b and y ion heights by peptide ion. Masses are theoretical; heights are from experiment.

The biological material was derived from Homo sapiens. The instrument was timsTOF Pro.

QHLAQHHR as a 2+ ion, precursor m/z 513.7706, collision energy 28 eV
- 898.475, 8% (y7+)
- 761.417, 78% (y6+)
- 648.332, 100% (y5+)
- 450.246, 9% (b4+)
- 379.209, 5% (b3+)
- 312.178, 9% (y2+)
- 266.125, 34% (b2+)

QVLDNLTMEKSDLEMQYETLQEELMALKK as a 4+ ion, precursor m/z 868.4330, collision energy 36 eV
- 1432.772, 10% (y12+)
- 1303.729, 11% (y11+)
- 1278.632, 100% (y21++)
- 1214.111, 21% (y20++)
- 1202.681, 25% (y10+)
- 1150.063, 84% (y19++)
- 1089.597, 67% (y9+)
- 1049.034, 62% (y17++)
- 1044.503, 44% (b9+)
- 992.492, 43% (y16++)
- 961.539, 9% (y8+)
- 874.416, 21% (b15++)
- 862.450, 33% (y14++)
- 798.421, 71% (y13++)
- 744.374, 30% (b13++)
- 716.889, 51% (y12++)
- 687.832, 43% (b12++)
- 652.368, 39% (y11++)
- 590.369, 46% (y5+)
- 459.329, 45% (y4+)
- 456.245, 72% (b4+)
- 275.208, 61% (y2+)
- 228.134, 44% (b2+)

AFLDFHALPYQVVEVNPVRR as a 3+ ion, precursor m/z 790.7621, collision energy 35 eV
- 1455.807, 8% (y12+)
- 1402.715, 14% (b12+)
- 1175.588, 28% (b10+)
- 1098.584, 17% (b19++)
- 1076.587, 25% (y18++)
- 1020.533, 39% (b18++)
- 1020.045, 31% (y17++)
- 962.531, 15% (y16++)
- 915.472, 33% (b8+)
- 888.997, 39% (y15++)
- 869.495, 32% (y7+)
- 820.468, 100% (y14++)
- 802.388, 17% (b7+)
- 784.949, 45% (y13++)
- 731.351, 48% (b6+)
- 728.407, 72% (y12++)
- 679.881, 17% (y11++)
- 652.327, 7% (b11++)
- 594.292, 30% (b5+)
- 588.298, 89% (b10++)
- 447.224, 55% (b4+)
- 435.251, 65% (y7++)
- 370.730, 55% (y6++)
- 366.179, 26% (b6++)
- 219.113, 48% (b2+)

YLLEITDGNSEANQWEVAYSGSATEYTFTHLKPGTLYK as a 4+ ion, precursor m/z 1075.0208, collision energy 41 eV
- 1548.718, 16% (b14+)
- 1420.659, 32% (b13+)
- 1375.179, 65% (y24++)
- 1306.616, 34% (b12+)
- 1282.139, 65% (y23++)
- 1235.579, 32% (b11+)
- 1168.084, 81% (y21++)
- 1132.565, 16% (y20++)
- 1051.034, 92% (y19++)
- 1007.518, 71% (y18++)
- 935.491, 44% (y16++)
- 919.561, 100% (y8+)
- 905.461, 45% (b8+)
- 899.972, 94% (y15++)
- 848.440, 21% (b7+)
- 733.413, 82% (b6+)
- 678.382, 32% (y6+)
- 519.281, 34% (b4+)
- 390.239, 63% (b3+)

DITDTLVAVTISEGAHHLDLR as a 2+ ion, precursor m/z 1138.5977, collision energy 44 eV
- 1348.697, 35% (y12+)
- 1247.649, 14% (y11+)
- 1134.565, 17% (y10+)
- 928.499, 59% (b9+)
- 829.430, 14% (b8+)
- 790.432, 35% (y6+)
- 758.393, 53% (b7+)
- 659.325, 61% (b6+)
- 546.241, 100% (b5+)
- 516.314, 76% (y4+)
- 288.203, 47% (y2+)

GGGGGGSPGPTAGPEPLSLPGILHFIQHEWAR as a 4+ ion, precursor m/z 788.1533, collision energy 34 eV
- 1506.796, 37% (y12+)
- 1433.666, 24% (b18+)
- 1359.685, 7% (b29++)
- 1336.691, 33% (y10+)
- 1223.607, 17% (y9+)
- 1149.113, 7% (y20++)
- 1136.497, 36% (b15+)
- 1120.602, 62% (y19++)
- 1086.548, 47% (y8+)
- 1007.555, 31% (y17++)
- 959.028, 34% (y16++)
- 939.480, 17% (y7+)
- 910.401, 34% (b13+)
- 902.486, 59% (y15++)
- 858.970, 51% (y14++)
- 853.380, 22% (b12+)
- 826.395, 6% (y6+)
- 802.428, 100% (y13++)
- 782.343, 22% (b11+)
- 753.902, 21% (y12++)
- 725.391, 16% (y11++)
- 698.337, 13% (y5+)
- 681.295, 29% (b10+)
- 668.849, 46% (y10++)
- 612.307, 47% (y9++)
- 584.242, 14% (b9+)
- 432.235, 8% (y3+)
- 430.168, 51% (b7+)
- 286.115, 75% (b5+)
- 229.093, 32% (b4+)

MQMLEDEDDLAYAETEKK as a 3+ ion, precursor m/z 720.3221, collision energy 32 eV
- 1291.518, 17% (b11+)
- 1282.616, 8% (y11+)
- 1107.397, 32% (b9+)
- 1052.562, 16% (y9+)
- 1014.459, 22% (y17++)
- 992.370, 42% (b8+)
- 950.430, 83% (y16++)
- 939.478, 8% (y8+)
- 884.910, 100% (y15++)
- 868.441, 40% (y7+)
- 828.368, 60% (y14++)
- 763.846, 40% (y13++)
- 706.333, 35% (y12++)
- 705.378, 30% (y6+)
- 641.812, 60% (y11++)
- 634.341, 30% (y5+)
- 505.298, 21% (y4+)
- 504.231, 44% (b4+)
- 470.243, 64% (y8++)
- 391.147, 8% (b3+)
- 260.106, 46% (b2+)

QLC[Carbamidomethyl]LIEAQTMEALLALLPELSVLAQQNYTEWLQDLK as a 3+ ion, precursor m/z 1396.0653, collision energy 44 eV
- 1685.860, 23% (b15+)
- 1615.854, 9% (y28++)
- 1565.759, 19% (y12+)
- 1501.739, 67% (b13+)
- 1437.701, 11% (y11+)
- 1343.229, 100% (y23++)
- 1309.642, 46% (y10+)
- 1286.687, 52% (y22++)
- 1251.168, 54% (y21++)
- 1195.599, 28% (y9+)
- 1194.626, 21% (y20++)
- 1138.084, 59% (y19++)
- 931.488, 26% (y7+)
- 875.444, 12% (y14++)
- 828.428, 56% (b7+)
- 802.446, 52% (y6+)
- 757.391, 9% (b6+)
- 628.349, 99% (b5+)
- 616.366, 23% (y5+)
- 503.282, 65% (y4+)